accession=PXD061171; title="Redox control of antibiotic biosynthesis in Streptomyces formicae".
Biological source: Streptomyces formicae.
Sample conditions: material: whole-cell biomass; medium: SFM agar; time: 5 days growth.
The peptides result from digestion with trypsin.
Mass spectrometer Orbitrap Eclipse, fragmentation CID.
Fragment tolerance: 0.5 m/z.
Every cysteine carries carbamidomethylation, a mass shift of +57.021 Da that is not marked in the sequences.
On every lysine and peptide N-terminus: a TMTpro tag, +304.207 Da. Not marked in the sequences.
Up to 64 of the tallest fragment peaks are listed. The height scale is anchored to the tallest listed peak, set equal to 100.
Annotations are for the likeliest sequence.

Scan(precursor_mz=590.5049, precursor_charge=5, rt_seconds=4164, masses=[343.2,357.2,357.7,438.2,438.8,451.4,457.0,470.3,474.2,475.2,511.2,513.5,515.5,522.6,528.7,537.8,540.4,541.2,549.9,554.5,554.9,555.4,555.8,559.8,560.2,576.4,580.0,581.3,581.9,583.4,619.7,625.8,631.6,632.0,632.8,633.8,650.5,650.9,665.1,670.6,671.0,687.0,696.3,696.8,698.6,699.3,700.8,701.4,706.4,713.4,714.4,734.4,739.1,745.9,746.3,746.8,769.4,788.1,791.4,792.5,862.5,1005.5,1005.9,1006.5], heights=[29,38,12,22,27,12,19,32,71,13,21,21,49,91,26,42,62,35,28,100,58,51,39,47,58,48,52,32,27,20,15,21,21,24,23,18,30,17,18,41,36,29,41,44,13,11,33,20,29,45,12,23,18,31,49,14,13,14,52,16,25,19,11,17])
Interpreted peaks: y4 474.2; y6 734.4; y7 791.4; y8 862.5; y12^2+ 650.5; y13^2+ 700.8; y14^2+ 769.4; y14^3+ 513.5; y18^2+ 1005.5; y18^3+ 671.0; y20^3+ 746.3; b3 576.4; b4 713.4; b4^2+ 357.2; b6^2+ 470.3; b8^2+ 583.4; b10^2+ 706.4; y4 iso1 475.2; b4 iso1 714.4
Assignment: LTGHPEPEVFHTNEGHAGFLGLER (prob. 99%)
PTMs: only the fixed ones
Calculated mass: 2947.4901 Da
Explained intensity: 30%
Order not fixed by the main ion series: L1-G3, P5-E6, P7-E8, V9-F10, N13-H16, F19-L20, G21-R24